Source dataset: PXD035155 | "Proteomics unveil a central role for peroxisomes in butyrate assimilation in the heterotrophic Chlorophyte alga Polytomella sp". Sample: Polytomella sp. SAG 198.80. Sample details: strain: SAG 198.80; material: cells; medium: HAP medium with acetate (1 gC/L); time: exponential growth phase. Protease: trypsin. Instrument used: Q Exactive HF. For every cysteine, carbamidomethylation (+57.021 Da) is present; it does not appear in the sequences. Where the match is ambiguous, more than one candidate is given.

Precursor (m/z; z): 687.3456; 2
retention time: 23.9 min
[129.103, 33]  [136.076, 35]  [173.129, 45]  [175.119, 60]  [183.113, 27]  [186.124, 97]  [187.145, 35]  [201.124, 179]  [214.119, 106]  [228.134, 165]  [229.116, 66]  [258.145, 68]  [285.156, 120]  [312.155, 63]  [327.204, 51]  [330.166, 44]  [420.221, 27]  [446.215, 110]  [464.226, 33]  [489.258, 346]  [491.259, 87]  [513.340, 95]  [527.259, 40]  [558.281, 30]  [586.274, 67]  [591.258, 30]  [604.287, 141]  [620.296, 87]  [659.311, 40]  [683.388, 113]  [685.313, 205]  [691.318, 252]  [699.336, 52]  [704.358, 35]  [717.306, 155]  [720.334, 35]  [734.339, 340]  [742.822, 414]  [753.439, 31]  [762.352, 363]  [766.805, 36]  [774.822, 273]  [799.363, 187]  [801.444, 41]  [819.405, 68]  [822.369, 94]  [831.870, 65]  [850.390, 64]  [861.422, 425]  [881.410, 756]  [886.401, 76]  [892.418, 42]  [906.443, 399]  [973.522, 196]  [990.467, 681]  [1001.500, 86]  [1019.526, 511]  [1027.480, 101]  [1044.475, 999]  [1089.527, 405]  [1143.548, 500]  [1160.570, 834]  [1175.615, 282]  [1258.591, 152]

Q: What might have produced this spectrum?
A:
  NVAVEVASN(+0.98)GWAR - secure, 99%

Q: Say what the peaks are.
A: y11 (1160.570), y9 (990.467), y11-NH3 (1143.548), y8 (861.422), y10 (1089.527), y7 (762.352), y4 (489.258), y6 (691.318), y5 (604.287), b3 (285.156), b2 (214.119), a2 (186.124), internal VAS (258.145), y1 (175.119)

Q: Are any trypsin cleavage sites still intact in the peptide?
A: Missed cleavages: none.